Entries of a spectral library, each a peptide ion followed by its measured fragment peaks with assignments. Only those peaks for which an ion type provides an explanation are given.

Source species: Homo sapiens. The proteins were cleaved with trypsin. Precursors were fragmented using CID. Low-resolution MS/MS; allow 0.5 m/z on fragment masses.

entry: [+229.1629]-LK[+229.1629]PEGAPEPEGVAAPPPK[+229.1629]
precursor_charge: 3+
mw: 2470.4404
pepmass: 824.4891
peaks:
1. 903.42 100 "b14++"
2. 667.28 64 "y4"
3. 668.30 32 "y4 M+1"
4. 867.84 30 "b13++"
5. 782.75 12 "b11++"
6. 809.29 9 "y6"
7. 473.28 9 "y2"
8. 738.45 9 "y5"
9. 570.33 7 "y3"
10. 810.39 6 "y6 M+1"
11. 754.39 6 "b10++"
12. 640.73 6 "b8++"
13. 376.20 5 "y1"
14. 334.28 5 "y4++"
15. 739.62 5 "y5 M+1"
16. 1280.68 3 "b8"
17. 1054.54 3 "b6"
18. 474.23 3 "y2 M+1"
19. 797.53 3 "b3"
20. 527.89 3 "b6++"
$$$$
Certainty: 0.99

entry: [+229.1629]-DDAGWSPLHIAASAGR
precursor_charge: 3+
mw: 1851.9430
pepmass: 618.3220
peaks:
1. 532.24 100 "y6"
2. 604.79 92 "b9++"
3. 645.31 76 "y7"
4. 661.43 43 "b10++"
5. 697.11 41 "b11++ or y14++"
6. 861.27 39 "b6"
7. 1071.44 37 "b8"
8. 461.17 36 "y5"
9. 496.87 33 "y10++"
10. 391.79 31 "y8++"
11. 782.33 31 "y8"
12. 588.27 23 "b4"
13. 646.27 20 "y7 M+1"
14. 533.18 19 "y6 M+1"
15. 540.35 17 "y11++"
16. 774.17 17 "b5"
17. 460.13 15 "b2"
18. 843.24 15 "b6-H2O"
19. 732.23 14 "b12++"
20. 595.86 14 "b9-H2O++"
$$$$
Certainty: 0.99

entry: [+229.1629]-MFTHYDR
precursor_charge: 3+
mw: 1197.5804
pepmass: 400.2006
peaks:
1. 453.17 100 "y3"
2. 609.26 45 "b3"
3. 295.83 42 "y4++"
4. 394.30 33 "precursor-H2O+++"
5. 373.80 31 "b4++"
6. 508.17 20 "b2"
7. 590.14 20 "y4"
8. 364.67 19 "b4-H2O++"
9. 290.23 19 "y2"
10. 512.85 18 "b6++"
11. 175.10 18 "y1"
12. 454.21 15 "y3 M+1"
13. 610.19 10 "b3 M+1"
14. 361.15 10 "b1"
$$$$
Certainty: 0.99